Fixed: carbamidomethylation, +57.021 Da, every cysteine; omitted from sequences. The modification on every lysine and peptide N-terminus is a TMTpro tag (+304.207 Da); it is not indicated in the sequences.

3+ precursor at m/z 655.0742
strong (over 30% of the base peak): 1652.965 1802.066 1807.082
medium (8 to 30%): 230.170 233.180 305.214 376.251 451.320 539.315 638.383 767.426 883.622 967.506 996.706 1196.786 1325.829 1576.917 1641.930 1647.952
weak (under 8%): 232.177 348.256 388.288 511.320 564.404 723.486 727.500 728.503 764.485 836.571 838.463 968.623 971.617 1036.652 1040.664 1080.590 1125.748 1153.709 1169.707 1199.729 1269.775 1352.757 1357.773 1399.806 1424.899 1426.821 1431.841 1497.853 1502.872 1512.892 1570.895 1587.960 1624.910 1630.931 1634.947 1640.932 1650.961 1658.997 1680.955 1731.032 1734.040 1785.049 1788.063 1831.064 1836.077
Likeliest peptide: KAYVEAEIK
Estimated confidence: weak, 60%
Competing matches: VSSLM[Oxidation]EKLK (very weak, 5%)
Measured neutral mass: 1962.201 Da
Peak assignments (first sequence): cleaved tag (305.21), y1+ (451.32), y2+ (564.40), y4+ (764.49), b3+ (971.62), b5+ (1199.73), b7+ (1399.81), b8+ (1512.89)

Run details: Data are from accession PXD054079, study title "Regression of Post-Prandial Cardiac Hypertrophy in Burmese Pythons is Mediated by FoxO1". Sample organism: Python bivittatus. Digestion enzyme: trypsin. The instrument in this experiment was Q Exactive HF-X. Charge deconvolution was applied to those fragments whose charge was readable.